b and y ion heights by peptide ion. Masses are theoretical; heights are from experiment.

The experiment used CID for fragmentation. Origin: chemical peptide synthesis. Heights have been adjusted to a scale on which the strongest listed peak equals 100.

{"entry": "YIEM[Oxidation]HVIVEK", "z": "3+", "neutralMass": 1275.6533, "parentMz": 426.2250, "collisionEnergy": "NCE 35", "masses": [500.760,557.302,501.260,277.155,488.308,436.239,362.721,395.184,587.376,724.435,406.197,375.224,565.781,345.649,451.726,690.292,147.113,276.155,294.192,789.360,553.233,902.444,871.471,1001.512,188.116], "heights": [100,62,57,25,16,15,8,7,6,6,5,5,4,4,3,3,3,2,2,2,1,1,1,1,1], "label": ["y8(2+)","y9(2+)","b8(2+)","b2","y4","y7(2+)","y6(2+)","b6(2+)","y5","y6","b3","y3","b9(2+)","b5(2+)","b7(2+)","b5","y1","y2","y5(2+)","b6","b4","b7","y7","b8","y3(2+)"]}

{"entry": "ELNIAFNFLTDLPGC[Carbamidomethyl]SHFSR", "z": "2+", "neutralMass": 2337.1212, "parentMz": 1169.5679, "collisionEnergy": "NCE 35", "masses": [947.415,1060.499,1276.574,1389.658,1650.769,1278.636,1391.721,1536.726,1797.838,1062.562,1868.875,949.478,850.362,1175.526,1048.505,633.310,899.422,991.483,934.941,1105.047,546.278,793.341,802.409,688.366,1929.916,409.219,541.298,965.462,357.177,825.888,695.333,470.261,1705.825,1082.512,1792.857,1488.773,1545.795,1981.959,588.267], "heights": [100,56,25,15,13,12,11,11,9,7,7,6,5,4,4,4,4,3,3,3,2,2,2,2,2,2,2,1,1,1,1,1,1,1,1,1,1,1,1], "label": ["y8","y9","y11","y12","y14","b11","b12","y13","y15","b9","y16","b8","y7","y10","y18(2+)","y5","y15(2+)","y17(2+)","y16(2+)","y19(2+)","y4","y6","b7","b6","b17","y3","b5","b17(2+)","b3","y14(2+)","y12(2+)","b4","b15","b19(2+)","b16","b13","b14","y17","y10(2+)"]}

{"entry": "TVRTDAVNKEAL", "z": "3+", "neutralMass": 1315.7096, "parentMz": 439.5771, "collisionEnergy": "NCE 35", "masses": [593.315,574.320,372.206,372.716,644.336,322.672,558.804,557.796,132.102,201.123,203.139,743.405,573.299,357.224,287.153,744.425,429.227,460.277,673.388,493.275,857.448,332.182,480.753,179.116,859.452], "heights": [100,65,43,43,28,18,16,14,8,7,3,3,3,3,2,2,2,2,2,2,1,1,1,1,1], "label": ["b11(2+)","y5","b7(2+)","y7(2+)","b6","b6(2+)","y10(2+)","b10(2+)","y1","b2","y2","b7","b5","b3","b5(2+)","y7","b8(2+)","y4","y6","b9(2+)","b8","y3","y9(2+)","b3(2+)","y8"]}

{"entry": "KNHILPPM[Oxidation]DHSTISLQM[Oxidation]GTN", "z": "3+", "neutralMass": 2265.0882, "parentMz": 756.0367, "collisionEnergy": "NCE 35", "masses": [914.972,988.490,1067.504,1067.525,850.943,1017.001,830.869,606.372,566.224,733.816,694.343,438.165,887.411,794.401,980.472,766.340,493.288,1012.482,600.303,879.424,1069.504,679.308,643.819,1062.540,947.513,291.130,782.343,703.425,400.742,602.785,943.953,234.108,1204.563,800.478,243.145,750.885,1319.590,380.204,474.260,352.216,1199.599,247.148], "heights": [100,57,39,39,31,29,28,26,12,9,9,9,9,7,7,5,5,5,5,4,4,4,4,3,3,3,3,2,2,1,1,1,1,1,1,1,1,1,1,1,1,1], "label": ["b16(2+)","b17(2+)","y10","b19(2+)","b15(2+)","b18(2+)","y15(2+)","b5","y5","y13(2+)","b12(2+)","y4","y16(2+)","b14(2+)","y9","y7","b4","y18(2+)","b10(2+)","y8","y19(2+)","y6","b11(2+)","b9","b8","y3","y14(2+)","b6","b7(2+)","y11(2+)","y17(2+)","y2","y11","b7","b2","b13(2+)","y12","b3","b8(2+)","b6(2+)","b10","b4(2+)"]}

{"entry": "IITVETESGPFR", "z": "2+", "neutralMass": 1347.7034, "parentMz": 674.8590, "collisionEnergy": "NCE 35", "masses": [1122.543,922.427,476.262,793.384,563.294,561.775,419.240,692.336,1021.495,873.456,657.382,556.334,227.175,786.424,328.223,930.478,427.292,1174.599,618.317,511.251,461.717,322.187,1235.627,1027.531,397.196], "heights": [100,66,60,51,50,35,29,26,26,19,18,16,14,13,11,9,7,7,5,2,2,1,1,1,1], "label": ["y10","y8","y4","y7","y5","y10(2+)","y3","y6","y9","b8","b6","b5","b2","b7","b3","b9","b4","b11","y11(2+)","y9(2+)","y8(2+)","y2","y11","b10","y7(2+)"]}

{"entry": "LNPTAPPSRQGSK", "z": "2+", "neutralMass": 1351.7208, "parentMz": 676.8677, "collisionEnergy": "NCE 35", "masses": [563.304,856.464,927.501,497.272,1125.601,620.326,1028.548,575.326,594.325,603.815,759.411,662.358,934.510,1206.623,464.254,426.235,1062.569,228.134,380.209,531.788,325.187,560.299,514.778,778.409,291.166], "heights": [100,72,9,8,7,6,4,3,3,2,2,2,2,2,2,1,1,1,1,1,1,1,1,1,1], "label": ["y11(2+)","y8","y9","b5","y11","y12(2+)","y10","y5","b6","b12(2+)","y7","y6","b9","b12","y9(2+)","b4","b10","b2","y7(2+)","b10(2+)","b3","b11(2+)","y10(2+)","b8","y3"]}

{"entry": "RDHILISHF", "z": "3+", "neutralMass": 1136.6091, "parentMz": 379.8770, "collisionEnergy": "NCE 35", "masses": [409.194,503.261,616.345,486.772,522.278,261.643,318.185,365.218,166.086,390.177,308.676,205.101,272.135,748.446,303.145,252.134,635.362,729.429,433.748,835.478,418.243,491.261,152.076], "heights": [100,64,54,35,33,31,31,28,26,11,8,7,6,6,5,4,3,3,3,2,1,1,1], "label": ["b3","y4","y5","b8(2+)","b4","b4(2+)","b5(2+)","y6(2+)","y1","y3","y5(2+)","b3(2+)","b2","b6","y2","y4(2+)","b5","y6","y7(2+)","b7","b7(2+)","y8(2+)","y2(2+)"]}

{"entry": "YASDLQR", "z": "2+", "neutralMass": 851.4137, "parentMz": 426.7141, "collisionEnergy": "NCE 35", "masses": [618.321,235.108,689.358,531.289,416.262,303.178,322.140,175.119,437.167,678.309,550.251,309.664,345.182,266.148], "heights": [100,41,11,8,7,6,4,4,3,2,2,1,1,1], "label": ["y5","b2","y6","y4","y3","y2","b3","y1","b4","b6","b5","y5(2+)","y6(2+)","y4(2+)"]}

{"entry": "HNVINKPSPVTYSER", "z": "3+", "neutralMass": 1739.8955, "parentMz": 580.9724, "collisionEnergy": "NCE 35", "masses": [802.426,745.404,851.426,1035.510,695.870,655.305,426.217,252.109,706.399,518.259,803.452,464.262,351.178,554.257,938.458,639.328,445.746,754.373,783.899,890.484,543.806,391.194,402.230,494.272,469.733,175.119,719.378,675.862,594.330,328.156,1163.605,1277.648,304.162,289.656,1086.605,987.537,196.100,578.305,1187.653,176.092,582.306], "heights": [100,72,55,54,34,33,33,24,22,20,19,18,16,14,13,12,9,9,8,6,6,6,6,3,3,3,3,2,1,1,1,1,1,1,1,1,1,1,1,1,1], "label": ["y14(2+)","y13(2+)","y7","y9","y12(2+)","y5","y7(2+)","b2","b6","y9(2+)","b7","b4","b3","y4","y8","y11(2+)","b8(2+)","y6","b14(2+)","b8","b10(2+)","y3","b7(2+)","b9(2+)","y8(2+)","y1","b13(2+)","b12(2+)","b11(2+)","y5(2+)","y10","y11","y2","b5(2+)","b10","b9","y3(2+)","b5","b11","b3(2+)","y10(2+)"]}